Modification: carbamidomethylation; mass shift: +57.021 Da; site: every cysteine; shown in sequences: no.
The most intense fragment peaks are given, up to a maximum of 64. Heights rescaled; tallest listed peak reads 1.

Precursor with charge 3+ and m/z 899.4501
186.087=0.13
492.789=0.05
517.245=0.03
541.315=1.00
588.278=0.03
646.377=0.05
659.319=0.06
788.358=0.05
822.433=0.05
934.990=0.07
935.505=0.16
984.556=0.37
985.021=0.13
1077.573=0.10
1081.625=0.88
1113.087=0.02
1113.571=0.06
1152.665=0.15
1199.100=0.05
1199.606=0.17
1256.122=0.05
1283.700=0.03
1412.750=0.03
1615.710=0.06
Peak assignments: 186.09 is b2; 492.79 is y9^2+; 541.32 is y10^2+; 646.38 is y6; 934.99 is y18^2+; 984.56 is y9; 1077.57 is y20^2+; 1081.63 is y10; 1113.09 is y21^2+; 1152.67 is y11; 1199.10 is y23^2+; 1256.12 is y24^2+; 1283.70 is y12; 1412.75 is y13; 1615.71 is b16
What it could be:
* ANNGDAWVEAAGKEMAPPQISAEVLK | strong
Error: +0.3 ppm
Intensity explained: 80%
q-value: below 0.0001
Source protein: Chaperone protein DnaK (dnaK, Q88DU2)
Protein positions: 96-121
Neutral mass: 2695.328 Da
Residues whose order the peaks leave open: A1-N2, G4-D5, W7-V8, E9-K13, P18-I20, S21-K26

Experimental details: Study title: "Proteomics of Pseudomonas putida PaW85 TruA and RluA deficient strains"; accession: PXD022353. Origin (species): Pseudomonas putida KT2440. Experimental condition: strain: PaW85 (KT2440 isogenic); material: whole cells; genotype: truA deletion; medium: M9 glucose + casamino acids; time: mid-log phase. Enzyme used for proteolysis: trypsin. The experiment used LTQ Orbitrap XL as its mass spectrometer.